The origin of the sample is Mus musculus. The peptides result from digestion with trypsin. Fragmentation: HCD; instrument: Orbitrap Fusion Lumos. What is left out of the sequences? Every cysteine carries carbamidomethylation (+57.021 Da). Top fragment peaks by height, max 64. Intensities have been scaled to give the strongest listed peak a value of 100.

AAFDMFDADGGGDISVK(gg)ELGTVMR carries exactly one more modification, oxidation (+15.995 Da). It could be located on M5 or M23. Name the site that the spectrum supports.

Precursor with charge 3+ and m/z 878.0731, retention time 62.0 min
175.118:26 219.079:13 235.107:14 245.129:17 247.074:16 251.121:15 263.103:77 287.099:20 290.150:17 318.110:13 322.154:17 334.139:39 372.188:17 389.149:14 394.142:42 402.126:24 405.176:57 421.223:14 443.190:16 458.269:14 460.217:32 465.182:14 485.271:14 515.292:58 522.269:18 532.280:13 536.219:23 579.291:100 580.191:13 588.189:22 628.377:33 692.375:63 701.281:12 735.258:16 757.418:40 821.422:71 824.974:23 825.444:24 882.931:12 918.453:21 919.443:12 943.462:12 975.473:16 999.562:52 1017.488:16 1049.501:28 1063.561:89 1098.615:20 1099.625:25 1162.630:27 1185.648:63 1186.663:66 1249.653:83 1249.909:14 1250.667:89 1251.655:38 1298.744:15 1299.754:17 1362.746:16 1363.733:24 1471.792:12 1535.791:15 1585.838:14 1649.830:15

What is seen for y(5) at 579.291, y(8) at 1063.561 and y(10) at 1249.653 fits M23 and does not fit M5. M23 is the site: AAFDMFDADGGGDISVK(gg)ELGTVM(ox)R.

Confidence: confident
What each peak is: 175.118 -> y(1), 287.099 -> DGGG internal, 290.150 -> b(3), 322.154 -> y(2), 334.139 -> AFD internal, 394.142 -> FDM internal, 405.176 -> b(4), 421.223 -> y(3), 458.269 -> y(4)-64, 465.182 -> AFDM internal, 485.271 -> K(gg)EL internal, 515.292 -> y(5)-64, 522.269 -> y(4), 532.280 -> y(8)(2+), 536.219 -> b(5), 579.291 -> y(5), 628.377 -> y(6)-64, 692.375 -> y(6), 757.418 -> y(7)-64, 821.422 -> y(7), 943.462 -> y(18)-64(2+), 975.473 -> y(18)(2+), 999.562 -> y(8)-64, 1063.561 -> y(8), 1162.630 -> y(9), 1249.653 -> y(10), 1298.744 -> y(11)-64, 1299.754 -> y(11)-64+i, 1362.746 -> y(11)